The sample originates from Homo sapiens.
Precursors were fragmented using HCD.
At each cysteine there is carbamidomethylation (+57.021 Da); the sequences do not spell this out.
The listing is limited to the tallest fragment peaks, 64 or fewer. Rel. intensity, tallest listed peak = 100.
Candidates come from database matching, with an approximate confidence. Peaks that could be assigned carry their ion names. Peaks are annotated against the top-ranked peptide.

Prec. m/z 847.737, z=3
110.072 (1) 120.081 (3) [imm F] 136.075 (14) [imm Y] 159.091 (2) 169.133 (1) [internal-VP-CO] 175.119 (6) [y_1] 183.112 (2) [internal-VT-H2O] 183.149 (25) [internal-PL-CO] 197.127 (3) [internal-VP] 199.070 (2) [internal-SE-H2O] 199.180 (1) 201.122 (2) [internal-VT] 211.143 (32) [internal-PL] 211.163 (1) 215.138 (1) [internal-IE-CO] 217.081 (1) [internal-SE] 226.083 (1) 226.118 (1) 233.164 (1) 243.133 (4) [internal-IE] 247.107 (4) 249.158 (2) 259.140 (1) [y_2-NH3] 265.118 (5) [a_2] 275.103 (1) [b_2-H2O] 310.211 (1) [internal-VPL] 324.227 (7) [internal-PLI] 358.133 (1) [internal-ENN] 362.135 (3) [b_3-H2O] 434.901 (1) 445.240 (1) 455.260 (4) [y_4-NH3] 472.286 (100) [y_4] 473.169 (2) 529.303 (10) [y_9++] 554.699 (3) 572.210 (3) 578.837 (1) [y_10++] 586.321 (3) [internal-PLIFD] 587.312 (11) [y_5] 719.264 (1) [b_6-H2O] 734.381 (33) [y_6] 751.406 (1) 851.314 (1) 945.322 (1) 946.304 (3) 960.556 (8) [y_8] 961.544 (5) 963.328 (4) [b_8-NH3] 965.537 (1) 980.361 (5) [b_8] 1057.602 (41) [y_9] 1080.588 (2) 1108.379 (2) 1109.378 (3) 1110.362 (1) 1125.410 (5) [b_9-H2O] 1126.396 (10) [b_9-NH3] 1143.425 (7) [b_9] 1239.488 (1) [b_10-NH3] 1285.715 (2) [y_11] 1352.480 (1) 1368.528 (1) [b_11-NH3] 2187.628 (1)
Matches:
* EYSENNENYIEVPLIFDPVTR, 99%
Modifications: none
Molecular formula: C114H169N27O39
Theoretical neutral mass: 2540.2071 Da
Intensity explained: 89%
Backbone bonds with an ion: 10 of 20